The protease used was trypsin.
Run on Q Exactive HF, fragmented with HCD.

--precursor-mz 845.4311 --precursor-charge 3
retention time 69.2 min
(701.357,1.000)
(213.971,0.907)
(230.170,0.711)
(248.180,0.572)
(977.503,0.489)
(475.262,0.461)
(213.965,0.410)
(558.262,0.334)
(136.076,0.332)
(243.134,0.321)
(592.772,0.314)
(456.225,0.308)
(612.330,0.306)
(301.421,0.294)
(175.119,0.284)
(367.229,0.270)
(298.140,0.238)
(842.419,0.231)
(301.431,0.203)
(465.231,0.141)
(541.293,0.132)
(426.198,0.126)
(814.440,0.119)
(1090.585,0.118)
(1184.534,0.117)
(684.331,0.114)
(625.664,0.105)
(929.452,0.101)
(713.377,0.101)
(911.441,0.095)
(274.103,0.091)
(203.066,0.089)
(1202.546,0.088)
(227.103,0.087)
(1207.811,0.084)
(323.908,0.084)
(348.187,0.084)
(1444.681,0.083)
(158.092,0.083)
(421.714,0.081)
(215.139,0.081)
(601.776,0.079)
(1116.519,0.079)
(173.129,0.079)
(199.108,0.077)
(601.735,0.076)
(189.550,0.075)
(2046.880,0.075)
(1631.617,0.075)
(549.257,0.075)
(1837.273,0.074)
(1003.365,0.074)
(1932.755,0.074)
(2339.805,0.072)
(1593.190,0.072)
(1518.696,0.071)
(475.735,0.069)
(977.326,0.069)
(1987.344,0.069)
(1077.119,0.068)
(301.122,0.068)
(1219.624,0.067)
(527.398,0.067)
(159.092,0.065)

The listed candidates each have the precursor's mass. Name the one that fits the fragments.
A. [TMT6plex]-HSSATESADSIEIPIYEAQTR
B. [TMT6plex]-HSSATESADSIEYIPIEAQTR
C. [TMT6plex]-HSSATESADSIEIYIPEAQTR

Selected: C, [TMT6plex]-HSSATESADSIEIYIPEAQTR.

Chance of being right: 90%
Fragment ions: 701.36: y6, 230.17: intact tag, 977.50: y8, 475.26: y4, 558.26: b9++, 136.08: immonium Y, 243.13: internal IE, 592.77: b10-H2O++, 456.23: b7-H2O++, 612.33: b4, 175.12: y1, 367.23: b1, 298.14: internal PEA, 842.42: b6, 465.23: b7++, 541.29: b3, 426.20: internal PEAQ, 814.44: y7, 1090.59: y9, 1184.53: b10-H2O, 684.33: y6-NH3, 929.45: b7, 713.38: b5, 911.44: y16++, 274.10: internal SAD, 203.07: internal DS, 1202.55: b10, 227.10: internal PE, 348.19: b5-H2O++, 1444.68: b12, 158.09: y1-NH3, 421.71: b6++, 215.14: internal IE-CO, 601.78: b10++, 199.11: internal PE-CO, 549.26: b9-H2O++, 1219.62: y10